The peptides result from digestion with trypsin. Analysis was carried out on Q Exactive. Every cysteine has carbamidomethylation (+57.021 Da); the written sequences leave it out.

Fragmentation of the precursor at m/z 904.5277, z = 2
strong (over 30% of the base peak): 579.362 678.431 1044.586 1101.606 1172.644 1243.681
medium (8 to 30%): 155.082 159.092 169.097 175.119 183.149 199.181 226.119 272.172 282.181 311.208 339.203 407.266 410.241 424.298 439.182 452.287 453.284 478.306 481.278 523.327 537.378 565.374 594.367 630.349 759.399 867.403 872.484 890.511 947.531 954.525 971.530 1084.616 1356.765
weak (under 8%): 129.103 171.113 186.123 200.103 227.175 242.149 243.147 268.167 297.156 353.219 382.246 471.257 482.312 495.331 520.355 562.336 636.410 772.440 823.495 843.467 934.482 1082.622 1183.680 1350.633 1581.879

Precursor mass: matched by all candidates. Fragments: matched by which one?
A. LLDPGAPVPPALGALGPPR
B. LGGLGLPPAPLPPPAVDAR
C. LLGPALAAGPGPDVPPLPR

LLGPALAAGPGPDVPPLPR, listed as C. How many b and y ions match? 4 for A, 2 for B and 17 for C.

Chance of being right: 0.99
Peaks accounted for:
  155.082 int. GP
  169.097 int. PA
  171.113 int. LG
  175.119 y1
  199.181 a2
  200.103 int. AAG
  226.119 int. GPA
  227.175 b2
  268.167 int. LGP
  272.172 y2
  282.181 int. PAL
  297.156 int. AAGP
  339.203 int. LGPA
  353.219 int. PALA
  407.266 int. VPPL
  452.287 b5
  481.278 int. PALAAG
  482.312 y4
  537.378 a6
  562.336 y5-NH3
  565.374 b6
  579.362 y5
  636.410 b7
  678.431 y6
  890.511 y8
  947.531 y9
  1044.586 y10
  1101.606 y11
  1172.644 y12
  1243.681 y13
  1356.765 y14
  1581.879 y17
Looks chimeric with: AGLSGDAIQYVIM[+15.9949]GHVIQAGTGPITAR, charge 3, m/z 904.81; its peaks: b3 242.149, y9 843.467, y10 971.530, y11 1084.616, y12 1183.680